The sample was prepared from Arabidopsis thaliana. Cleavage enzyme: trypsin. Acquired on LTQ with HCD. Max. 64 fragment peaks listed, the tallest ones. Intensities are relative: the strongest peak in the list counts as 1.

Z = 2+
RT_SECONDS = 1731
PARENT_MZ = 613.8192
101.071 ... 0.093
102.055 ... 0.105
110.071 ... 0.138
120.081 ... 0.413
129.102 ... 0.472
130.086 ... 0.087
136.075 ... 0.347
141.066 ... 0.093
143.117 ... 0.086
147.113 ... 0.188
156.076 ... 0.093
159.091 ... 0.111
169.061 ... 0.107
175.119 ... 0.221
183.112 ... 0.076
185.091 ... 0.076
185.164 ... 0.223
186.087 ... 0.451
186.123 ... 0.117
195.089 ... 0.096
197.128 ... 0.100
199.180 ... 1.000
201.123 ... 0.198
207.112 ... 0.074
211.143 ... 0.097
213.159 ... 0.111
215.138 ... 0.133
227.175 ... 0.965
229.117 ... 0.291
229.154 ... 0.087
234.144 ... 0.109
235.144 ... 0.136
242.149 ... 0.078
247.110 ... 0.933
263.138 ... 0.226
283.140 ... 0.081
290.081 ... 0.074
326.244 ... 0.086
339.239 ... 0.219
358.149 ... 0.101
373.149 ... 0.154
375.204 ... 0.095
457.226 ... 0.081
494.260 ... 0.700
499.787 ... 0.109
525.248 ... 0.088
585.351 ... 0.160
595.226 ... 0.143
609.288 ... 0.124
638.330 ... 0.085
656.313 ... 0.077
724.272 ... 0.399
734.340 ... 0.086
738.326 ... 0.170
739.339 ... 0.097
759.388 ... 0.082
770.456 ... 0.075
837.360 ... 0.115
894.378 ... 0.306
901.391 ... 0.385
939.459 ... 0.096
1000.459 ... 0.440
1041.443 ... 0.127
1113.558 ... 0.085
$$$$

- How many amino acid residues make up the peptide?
  10 residues in total.

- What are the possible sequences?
  ILVYEDPYSK
Probability correct: 0.99

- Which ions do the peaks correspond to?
  a(2)+ 199.18
b(2)+ 227.18
y(4)+ 494.26
y(1)-H2O+ 129.10
y(8)+ 1000.46
y(7)+ 901.39
immonium Y 136.08
y(1)+ 147.11
y(6)+ 738.33
y(5)+ 609.29
y(2)+ 234.14
immonium E 102.06
y(1)-NH3+ 130.09
b(3)+ 326.24

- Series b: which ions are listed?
  b2 and b3.

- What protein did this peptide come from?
  NAD-dependent epimerase/dehydratase domain-containing protein (At5g58490, A0A178UP34), residues 238 to 247 (shared; other genes: 1).

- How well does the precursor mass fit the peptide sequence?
  The mass error is +0.6 ppm, as the calculated m/z is 613.8188.

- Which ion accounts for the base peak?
  mz=199.180; ion=a(2)+; description=the first 2 residues (IL), charge 1+, minus CO